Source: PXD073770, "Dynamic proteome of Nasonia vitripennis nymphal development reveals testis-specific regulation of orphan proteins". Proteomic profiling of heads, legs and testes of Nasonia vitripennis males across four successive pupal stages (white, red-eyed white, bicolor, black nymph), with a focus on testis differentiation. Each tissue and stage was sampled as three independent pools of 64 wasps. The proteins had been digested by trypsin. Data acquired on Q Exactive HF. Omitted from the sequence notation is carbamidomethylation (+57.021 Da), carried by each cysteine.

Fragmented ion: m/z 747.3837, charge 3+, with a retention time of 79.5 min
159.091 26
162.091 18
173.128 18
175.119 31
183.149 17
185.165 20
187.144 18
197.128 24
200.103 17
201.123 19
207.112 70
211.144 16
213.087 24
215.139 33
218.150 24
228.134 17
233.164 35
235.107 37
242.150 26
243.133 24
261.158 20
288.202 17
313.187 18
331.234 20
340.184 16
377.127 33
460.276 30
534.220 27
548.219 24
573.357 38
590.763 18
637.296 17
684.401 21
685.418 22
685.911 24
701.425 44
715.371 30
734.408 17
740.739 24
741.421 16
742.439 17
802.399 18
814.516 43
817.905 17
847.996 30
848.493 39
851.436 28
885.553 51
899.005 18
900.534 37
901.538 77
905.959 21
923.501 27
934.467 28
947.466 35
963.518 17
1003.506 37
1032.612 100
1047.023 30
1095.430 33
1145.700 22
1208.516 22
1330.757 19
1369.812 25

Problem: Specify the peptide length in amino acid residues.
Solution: Its length is 20 residues.

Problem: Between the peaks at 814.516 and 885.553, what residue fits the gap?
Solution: The separation is 71.037, consistent with alanine (A) at residue mass 71.037.

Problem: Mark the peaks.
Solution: 218.150 y2 +AK, 331.234 y3 +L, 460.276 y4 +E, 573.357 y5 +L, 701.425 y6 +Q, 814.516 y7 +L, 885.553 y8 +A, 1032.612 y9 +F, 1145.700 y10 +I, 1330.757 y12 +NA, 734.408 y13^2 +H, 923.501 y17^2, 1003.506 y18^2 +C, 1047.023 y19^2 +S, 235.107 b2 +FS, 1095.430 b10, 548.219 b10^2, 1208.516 b11 +I, 201.123 y2-17, 684.401 y6-17, 377.127 b3-18, 207.112 a2, 215.139 int(LE-28), 233.164 int(IF-28), 242.150 int(LQ), 243.133 int(LE), 261.158 int(IF), 313.187 int(ALQ)

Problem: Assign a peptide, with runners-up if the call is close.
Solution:
  FSCGAYSHNAIFALQLELAK: fairly high, 90%

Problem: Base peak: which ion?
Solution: The ion at m/z 1032.612 is y9, corresponding to the last 9 residues (FALQLELAK), charge 1+.

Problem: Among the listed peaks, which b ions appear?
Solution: b2, b10 and b11.

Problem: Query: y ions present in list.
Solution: y2, y3, y4, y5, y6, y7, y8, y9, y10, y12, y13, y17, y18 and y19.